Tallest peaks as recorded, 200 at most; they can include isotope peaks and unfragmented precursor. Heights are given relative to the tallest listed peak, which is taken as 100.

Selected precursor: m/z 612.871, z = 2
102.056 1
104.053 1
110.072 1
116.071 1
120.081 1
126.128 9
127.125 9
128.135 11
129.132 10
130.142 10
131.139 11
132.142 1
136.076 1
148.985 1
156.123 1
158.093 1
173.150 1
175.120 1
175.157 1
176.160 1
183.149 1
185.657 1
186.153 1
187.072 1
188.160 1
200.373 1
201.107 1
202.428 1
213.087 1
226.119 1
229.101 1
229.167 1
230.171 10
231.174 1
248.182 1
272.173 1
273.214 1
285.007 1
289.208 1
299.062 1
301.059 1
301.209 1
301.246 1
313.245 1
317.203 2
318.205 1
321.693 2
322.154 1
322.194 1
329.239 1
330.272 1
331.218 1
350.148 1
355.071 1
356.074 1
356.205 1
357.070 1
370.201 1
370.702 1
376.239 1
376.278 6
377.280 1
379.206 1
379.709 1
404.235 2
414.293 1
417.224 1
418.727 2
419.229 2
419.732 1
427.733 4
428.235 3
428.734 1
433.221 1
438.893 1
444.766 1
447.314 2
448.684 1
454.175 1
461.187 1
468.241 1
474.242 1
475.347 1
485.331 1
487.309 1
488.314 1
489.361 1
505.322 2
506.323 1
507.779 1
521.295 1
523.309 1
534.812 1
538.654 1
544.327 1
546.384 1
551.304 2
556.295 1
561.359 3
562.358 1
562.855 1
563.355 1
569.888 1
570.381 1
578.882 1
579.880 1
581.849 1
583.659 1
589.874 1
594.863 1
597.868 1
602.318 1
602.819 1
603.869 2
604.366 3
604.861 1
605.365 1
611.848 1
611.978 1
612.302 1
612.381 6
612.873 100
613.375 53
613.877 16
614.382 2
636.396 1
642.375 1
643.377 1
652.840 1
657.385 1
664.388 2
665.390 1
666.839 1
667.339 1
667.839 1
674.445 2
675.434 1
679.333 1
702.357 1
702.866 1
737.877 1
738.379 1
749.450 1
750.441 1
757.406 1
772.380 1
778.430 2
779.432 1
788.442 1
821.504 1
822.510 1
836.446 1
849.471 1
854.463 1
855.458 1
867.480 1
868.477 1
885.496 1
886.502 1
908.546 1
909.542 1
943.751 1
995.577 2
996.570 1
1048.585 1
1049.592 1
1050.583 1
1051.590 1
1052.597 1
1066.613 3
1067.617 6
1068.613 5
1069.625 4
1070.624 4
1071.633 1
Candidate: [TMT6plex]-SSFLNAK[TMT6plex] (almost certain)
Molecular formula: C50[13C]8H95N11[15N]2O15
Theoretical neutral mass: 1223.7280 Da
Intensity explained: 72%
Backbone bonds with an ion: 6 of 6
Protein: Rap guanine nucleotide exchange factor 2 (Rapgef2, Q8CHG7)
Species: Mus musculus
Precursor neutral mass: 1223.727 Da
Residues the ladder does not order: none
Interpreted peaks:
376.278 y1
447.314 y2
561.359 y3
674.445 y4
821.504 y5
908.546 y6
317.203 b1
404.235 b2
551.304 b3
664.388 b4
778.430 b5
849.471 b6
544.327 y3-NH3
289.208 a1
376.239 a2
523.309 a3
636.396 a4
750.441 a5
603.869 prec-H2O(2+)
604.366 prec-NH3(2+)
612.873 prec(2+)
120.081 imm(F)
230.171 cleaved tag
126.128 tag reporter
127.125 tag reporter
128.135 tag reporter
129.132 tag reporter
130.142 tag reporter
131.139 tag reporter
132.142 tag reporter iso1
231.174 cleaved tag iso1
318.205 b1 iso1
377.280 y1 iso1
562.358 y3 iso1
613.375 prec(2+) iso1
613.877 prec(2+) iso2
614.382 prec(2+) iso3
665.390 b4 iso1
779.432 b5 iso1
822.510 y5 iso1
909.542 y6 iso1

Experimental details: Taxon: Mus musculus. Conditions of this sample: material: brain; tmt mix: wobbler and wild type; fraction: 5. Proteins were digested with trypsin. The instrument in this experiment was Q Exactive.